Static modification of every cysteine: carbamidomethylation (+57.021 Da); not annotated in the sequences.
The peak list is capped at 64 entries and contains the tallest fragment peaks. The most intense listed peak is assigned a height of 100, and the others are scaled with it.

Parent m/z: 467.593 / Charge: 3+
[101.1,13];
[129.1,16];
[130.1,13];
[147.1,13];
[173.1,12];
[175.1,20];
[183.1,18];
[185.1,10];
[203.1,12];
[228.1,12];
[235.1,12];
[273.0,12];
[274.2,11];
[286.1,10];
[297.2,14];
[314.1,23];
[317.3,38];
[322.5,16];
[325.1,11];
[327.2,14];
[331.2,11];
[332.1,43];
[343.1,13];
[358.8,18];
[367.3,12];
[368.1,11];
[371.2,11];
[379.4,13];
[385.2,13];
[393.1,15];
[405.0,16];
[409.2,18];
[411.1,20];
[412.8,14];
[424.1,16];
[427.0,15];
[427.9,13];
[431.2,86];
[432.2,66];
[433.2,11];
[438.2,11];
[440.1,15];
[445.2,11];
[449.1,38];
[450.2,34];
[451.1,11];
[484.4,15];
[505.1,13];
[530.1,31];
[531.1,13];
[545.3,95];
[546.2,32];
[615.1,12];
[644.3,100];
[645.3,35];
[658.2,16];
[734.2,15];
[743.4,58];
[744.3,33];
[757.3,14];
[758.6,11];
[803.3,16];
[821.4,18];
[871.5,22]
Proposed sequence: DSQ(deam)VVQVVLDGLK (0.99)
Molecular formula: C61H105N15O22 | Calculated monoisotopic mass: 1399.7559 Da | Intensity explained: 50% | From protein: Importin subunit alpha-4 (Kpna3, O35344) | Taxon: Mus musculus | Observed mass: 1399.757 Da
Interpreted peaks:
y1-H2O	129.1
y1	147.1
a2	175.1
b2	203.1
y3	317.3
y6^2+	322.5
b3	332.1
b7^2+	379.4
b4	431.2
b5	530.1
b5 isotope	531.1
y5	545.3
y5 isotope	546.2
y6	644.3
y6 isotope	645.3
b6	658.2
y7	743.4
y7 isotope	744.3
b7	757.3
y8	871.5

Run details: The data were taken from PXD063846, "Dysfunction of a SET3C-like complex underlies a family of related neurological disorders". Organism of origin: Mus musculus. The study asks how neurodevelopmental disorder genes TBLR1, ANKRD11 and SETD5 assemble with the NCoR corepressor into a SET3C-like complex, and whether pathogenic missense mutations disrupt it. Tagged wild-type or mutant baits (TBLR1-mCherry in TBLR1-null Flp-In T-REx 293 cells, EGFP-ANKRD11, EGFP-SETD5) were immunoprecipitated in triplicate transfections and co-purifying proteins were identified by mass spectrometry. Enzyme: trypsin. Fragment ions were generated by HCD. The fragment scans are low resolution (about ±0.5 m/z).